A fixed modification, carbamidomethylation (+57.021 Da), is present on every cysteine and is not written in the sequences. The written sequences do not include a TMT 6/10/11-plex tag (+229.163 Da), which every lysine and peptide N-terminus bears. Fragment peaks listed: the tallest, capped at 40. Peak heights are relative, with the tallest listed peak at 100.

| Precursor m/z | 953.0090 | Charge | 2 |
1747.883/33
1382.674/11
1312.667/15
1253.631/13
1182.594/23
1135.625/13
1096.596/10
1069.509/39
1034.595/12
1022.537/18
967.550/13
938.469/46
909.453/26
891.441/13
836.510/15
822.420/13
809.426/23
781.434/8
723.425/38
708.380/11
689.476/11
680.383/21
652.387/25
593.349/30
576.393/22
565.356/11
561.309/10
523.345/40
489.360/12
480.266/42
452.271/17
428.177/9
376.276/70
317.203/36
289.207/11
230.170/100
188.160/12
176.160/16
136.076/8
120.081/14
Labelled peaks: 120.081: immonium F, 136.076: immonium Y, 230.170: cleaved tag, 289.207: a1, 317.203: b1, 376.276: y1, 452.271: a2, 480.266: b2, 523.345: y2, 565.356: a3, 593.349: b3, 652.387: y3, 680.383: b4, 723.425: y4, 781.434: a5, 809.426: b5, 836.510: y5, 938.469: b6, 967.550: y6, 1069.509: b7, 1096.596: y7, 1182.594: b8, 1253.631: b9, 1312.667: y9, 1382.674: b10
Leading candidate: SYLSEEMIAEFK
Estimated confidence: 0.99
Could also be: n/a
Modifications: only the fixed ones
Monoisotopic mass: 1904.0007 Da
Explained intensity: 75%
Bond coverage: 11 of 11
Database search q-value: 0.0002
Source protein: Troponin C, skeletal muscle (TNNC2, P02585)
Position in protein: 10-21
Order not shown by the fragments: none

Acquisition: Organism of origin: Homo sapiens. Sample conditions: run type: fraction series; material: synovial tissue; mixed groups: rheumatoid arthritis pools and osteoarthritis pools; extract: high pH reversed-phase peptide fraction. Digested with trypsin. MS instrument: Q Exactive | fragmentation: HCD.